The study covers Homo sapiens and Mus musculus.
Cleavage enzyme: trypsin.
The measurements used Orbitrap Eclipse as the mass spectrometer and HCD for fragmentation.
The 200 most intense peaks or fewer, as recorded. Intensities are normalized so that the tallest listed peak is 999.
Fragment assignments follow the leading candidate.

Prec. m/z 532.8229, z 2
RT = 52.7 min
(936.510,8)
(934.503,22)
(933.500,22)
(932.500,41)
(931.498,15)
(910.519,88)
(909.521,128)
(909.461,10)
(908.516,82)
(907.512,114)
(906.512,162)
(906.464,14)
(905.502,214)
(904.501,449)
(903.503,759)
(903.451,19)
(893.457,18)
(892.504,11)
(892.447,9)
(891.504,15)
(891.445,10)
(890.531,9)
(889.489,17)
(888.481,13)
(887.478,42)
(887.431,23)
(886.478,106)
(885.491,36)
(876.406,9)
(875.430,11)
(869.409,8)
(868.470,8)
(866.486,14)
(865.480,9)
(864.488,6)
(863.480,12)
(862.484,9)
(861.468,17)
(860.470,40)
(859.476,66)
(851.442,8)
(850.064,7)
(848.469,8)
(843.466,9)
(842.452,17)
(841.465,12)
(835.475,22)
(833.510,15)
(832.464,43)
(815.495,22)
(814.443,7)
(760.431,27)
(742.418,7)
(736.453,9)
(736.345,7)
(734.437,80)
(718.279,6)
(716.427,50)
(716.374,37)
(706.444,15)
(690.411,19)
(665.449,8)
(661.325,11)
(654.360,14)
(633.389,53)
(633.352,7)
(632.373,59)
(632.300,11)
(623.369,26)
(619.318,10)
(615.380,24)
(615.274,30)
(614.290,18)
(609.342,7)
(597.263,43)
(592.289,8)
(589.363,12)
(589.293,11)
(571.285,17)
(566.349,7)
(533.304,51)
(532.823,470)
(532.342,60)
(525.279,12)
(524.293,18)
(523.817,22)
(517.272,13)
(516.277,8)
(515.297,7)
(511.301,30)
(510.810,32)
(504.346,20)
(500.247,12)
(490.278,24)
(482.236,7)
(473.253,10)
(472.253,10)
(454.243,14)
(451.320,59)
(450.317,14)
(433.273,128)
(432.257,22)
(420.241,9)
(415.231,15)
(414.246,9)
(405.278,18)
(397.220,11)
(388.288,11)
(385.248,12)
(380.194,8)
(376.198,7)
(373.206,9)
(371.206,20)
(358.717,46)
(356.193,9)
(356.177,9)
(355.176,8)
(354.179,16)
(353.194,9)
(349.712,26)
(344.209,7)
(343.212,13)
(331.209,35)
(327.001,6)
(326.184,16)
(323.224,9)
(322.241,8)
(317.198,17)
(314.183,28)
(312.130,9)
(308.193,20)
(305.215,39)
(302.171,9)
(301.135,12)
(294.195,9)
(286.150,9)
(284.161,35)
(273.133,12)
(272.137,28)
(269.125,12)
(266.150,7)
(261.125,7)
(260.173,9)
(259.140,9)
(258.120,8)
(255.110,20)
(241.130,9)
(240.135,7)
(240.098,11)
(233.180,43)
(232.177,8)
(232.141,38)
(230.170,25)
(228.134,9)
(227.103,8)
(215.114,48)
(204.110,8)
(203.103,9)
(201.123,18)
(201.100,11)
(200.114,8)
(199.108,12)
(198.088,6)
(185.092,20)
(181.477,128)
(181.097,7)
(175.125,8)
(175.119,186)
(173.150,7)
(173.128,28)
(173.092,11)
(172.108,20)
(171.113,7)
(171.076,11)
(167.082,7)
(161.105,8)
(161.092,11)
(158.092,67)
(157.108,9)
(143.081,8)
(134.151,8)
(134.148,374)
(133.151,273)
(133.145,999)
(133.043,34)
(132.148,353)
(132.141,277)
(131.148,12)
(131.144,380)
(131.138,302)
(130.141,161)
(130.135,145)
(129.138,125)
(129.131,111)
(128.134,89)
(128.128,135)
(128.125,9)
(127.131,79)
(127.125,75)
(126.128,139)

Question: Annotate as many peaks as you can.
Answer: 126.128 tag reporter, 127.125 tag reporter, 127.131 tag reporter, 128.125 tag reporter, 128.128 tag reporter, 128.134 tag reporter, 129.131 tag reporter, 129.138 tag reporter, 130.135 tag reporter, 130.141 tag reporter, 131.138 tag reporter, 131.144 tag reporter, 131.148 tag reporter, 132.141 tag reporter, 132.148 tag reporter, 133.145 tag reporter, 133.151 tag reporter, 134.148 tag reporter, 134.151 tag reporter, 157.108 y1-18, 158.092 y1-17, 175.119 y1, 215.114 y2-17, 232.141 y2, 284.161 int. VTT-18, 302.171 int. VTT, 305.215 intact tag, 314.183 y3-17, 331.209 y3, 405.278 a1, 414.246 y4-18, 415.231 y4-17, 432.257 y4, 433.273 b1, 504.346 a2, 515.297 y5-18, 516.277 y5-17, 523.817 parent-18^2+, 532.823 parent^2+, 615.380 b3-18, 632.373 y6, 633.389 b3, 706.444 a4, 716.427 b4-18, 734.437 b4, 815.495 b5-18, 833.510 b5, 890.531 b6

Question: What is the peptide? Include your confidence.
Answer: (+304.21)-QVTTVGR (strong)

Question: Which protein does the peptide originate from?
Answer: Large neutral amino acids transporter small subunit 4 (SLC43A2, Q8N370, Homo sapiens), residues 265 to 271 (other genes whose proteins hold it: 1).

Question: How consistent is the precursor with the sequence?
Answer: The expected m/z is 532.8228, making the error +0.2 ppm.

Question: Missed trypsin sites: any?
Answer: There are none.

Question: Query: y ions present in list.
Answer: y1, y2, y3, y4 and y6.